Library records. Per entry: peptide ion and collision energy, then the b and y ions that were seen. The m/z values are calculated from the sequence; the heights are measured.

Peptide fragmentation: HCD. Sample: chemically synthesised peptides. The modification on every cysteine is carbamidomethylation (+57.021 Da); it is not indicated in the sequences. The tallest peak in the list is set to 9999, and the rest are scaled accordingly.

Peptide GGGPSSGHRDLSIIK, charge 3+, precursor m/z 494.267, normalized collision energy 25
655.365(9999) = y12^2
606.838(7502) = y11^2
683.875(6751) = y13^2
563.322(4001) = y10^2
519.806(3000) = y9^2
147.113(1750) = y1
172.072(1750) = b3
115.050(1500) = b2
611.302(1500) = b13^2
667.844(1500) = b14^2
554.760(750) = b12^2
260.197(500) = y2
422.766(500) = y7^2
491.296(500) = y8^2
712.386(500) = y14^2
269.124(250) = b4
454.702(250) = b10^2
511.244(250) = b11^2
573.397(250) = y5

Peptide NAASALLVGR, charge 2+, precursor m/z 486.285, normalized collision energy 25
186.087(9999) = b2
715.446(9701) = y7
786.483(8900) = y8
257.124(4599) = b3
557.377(3798) = y5
444.293(3701) = y4
628.414(3401) = y6
331.209(2300) = y3
232.140(1800) = y2
344.156(1200) = b4
415.194(500) = b5
528.278(500) = b6
857.520(300) = y9
175.119(200) = y1
641.362(200) = b7
358.227(100) = y7^2
393.745(100) = y8^2

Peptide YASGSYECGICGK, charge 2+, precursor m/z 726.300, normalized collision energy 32
1217.493(9999) = y11
364.165(9501) = y3
694.301(7900) = y6
235.108(7299) = b2
823.344(6699) = y7
986.407(5297) = y8
534.270(4899) = y5
1130.460(4399) = y10
204.134(3200) = y2
1073.439(2500) = y9
1288.530(1700) = y12
322.140(1500) = b3
147.113(1200) = y1
477.249(1000) = y4
466.193(600) = b5
493.707(600) = y8^2
379.161(200) = b4
412.175(200) = y7^2